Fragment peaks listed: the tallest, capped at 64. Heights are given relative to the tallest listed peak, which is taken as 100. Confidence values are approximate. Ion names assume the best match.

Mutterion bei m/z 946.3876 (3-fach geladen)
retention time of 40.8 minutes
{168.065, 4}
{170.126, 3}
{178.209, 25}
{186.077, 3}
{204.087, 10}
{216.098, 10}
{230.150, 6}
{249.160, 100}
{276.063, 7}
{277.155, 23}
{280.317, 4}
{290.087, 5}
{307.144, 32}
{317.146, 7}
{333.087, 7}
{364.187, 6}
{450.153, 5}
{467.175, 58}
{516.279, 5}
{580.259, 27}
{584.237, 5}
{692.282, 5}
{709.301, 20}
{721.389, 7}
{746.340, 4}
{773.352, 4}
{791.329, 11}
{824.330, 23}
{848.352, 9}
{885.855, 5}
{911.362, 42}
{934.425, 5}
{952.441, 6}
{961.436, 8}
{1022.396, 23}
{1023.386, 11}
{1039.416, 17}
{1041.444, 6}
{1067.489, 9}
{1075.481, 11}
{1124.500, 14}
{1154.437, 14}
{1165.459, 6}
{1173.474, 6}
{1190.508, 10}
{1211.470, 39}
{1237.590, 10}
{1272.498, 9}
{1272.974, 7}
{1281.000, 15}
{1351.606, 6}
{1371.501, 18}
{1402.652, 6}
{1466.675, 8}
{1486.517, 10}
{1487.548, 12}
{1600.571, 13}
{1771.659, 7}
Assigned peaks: y2 307.144; y3 467.175; y4 580.259; y5 709.301; y6 824.330; y7 911.362; y8 1039.416; y9 1154.437; y10 1211.470; y11 1371.501; y12 1486.517; y13 1600.571; y22^2 1281.000; b2 277.155; b3 364.187; b6 721.389; b9 1067.489; b10 1124.500; b11 1237.590; b13 1466.675; y3-NH3 450.153; y5-NH3 692.282; y8-NH3 1022.396; y22-NH3^2 1272.498; a2 249.160; internal-SQ 216.098; internal-TK 230.150; internal-C[+57.0215]D 276.063; internal-SQT 317.146; internal-C[+57.0215]DG 333.087
Possible peptides: {"YISQTKAC[+57.0215]DGINDC[+57.0215]GDQSDELC[+57.0215]C[+57.0215]K": "99%"}
Elemental formula: C111H177N33O46S4 | Monoisotopic mass: 2836.1408 Da | Cleavages seen: 17 of 23 | Measured neutral mass: 2836.141 Da | Order not fixed by the main ion series: Y1-I2, Q4-K6, A7-D9, C23-K24

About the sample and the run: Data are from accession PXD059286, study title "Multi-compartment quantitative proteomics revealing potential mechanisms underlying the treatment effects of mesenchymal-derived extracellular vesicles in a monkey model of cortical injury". Species: Macaca mulatta. Sample details: material: depleted plasma; health: cortical injury of primary motor cortex; time: 14 days after injury (before second infusion). The digest was prepared with trypsin. Fragment spectra were generated by HCD and measured on Orbitrap Fusion Lumos.